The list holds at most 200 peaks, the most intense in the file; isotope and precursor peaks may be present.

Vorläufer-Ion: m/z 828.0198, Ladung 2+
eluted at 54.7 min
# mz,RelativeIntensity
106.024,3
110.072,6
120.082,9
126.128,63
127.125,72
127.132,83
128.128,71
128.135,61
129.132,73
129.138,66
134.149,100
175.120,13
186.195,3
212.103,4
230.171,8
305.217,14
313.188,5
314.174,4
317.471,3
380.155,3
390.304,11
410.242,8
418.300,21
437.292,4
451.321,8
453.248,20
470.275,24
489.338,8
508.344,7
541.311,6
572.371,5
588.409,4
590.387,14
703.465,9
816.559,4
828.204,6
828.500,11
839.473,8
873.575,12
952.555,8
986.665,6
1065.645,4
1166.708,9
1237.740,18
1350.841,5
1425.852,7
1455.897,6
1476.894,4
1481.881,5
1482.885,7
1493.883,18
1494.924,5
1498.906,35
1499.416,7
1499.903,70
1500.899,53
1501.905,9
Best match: (tmtpro)-LATLLGLQAPPTR
P(correct): 0.99
Also possible: none close
Molecular formula: C69[13C]7H132N18[15N]2O20 | Theoretical neutral mass: 1654.0102 Da | Mass error: +8.9 ppm | Intensity explained: 72% | Protein match: Eukaryotic translation initiation factor 3 subunit A (Eif3a, P23116) | Protein positions: 355-367 | Species: Mus musculus | Order taken from the database: P10-T12
Peak labels: 134.149 reporter ion, 127.132 reporter ion, 129.132 reporter ion, 127.125 reporter ion, 128.128 reporter ion, 129.138 reporter ion, 126.128 reporter ion, 128.135 reporter ion, 470.275 y4, 418.300 b1, 453.248 y4-NH3, 1237.740 y12, 305.217 cleaved tag, 590.387 b3, 175.120 y1, 873.575 b6, 390.304 a1, 703.465 b4, 1166.708 y11, 489.338 b2, 839.473 y8, 410.242 internal-LQAP, 952.555 y9, 986.665 b7, 541.311 y5, 313.188 internal-LQA, 572.371 b3-H2O, 1065.645 y10, 816.559 b5

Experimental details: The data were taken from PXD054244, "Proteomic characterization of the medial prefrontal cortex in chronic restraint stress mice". Source organism: Mus musculus. Conditions of this sample: material: medial prefrontal cortex. Peptides were produced with trypsin as the protease. Measured on Orbitrap Fusion Lumos.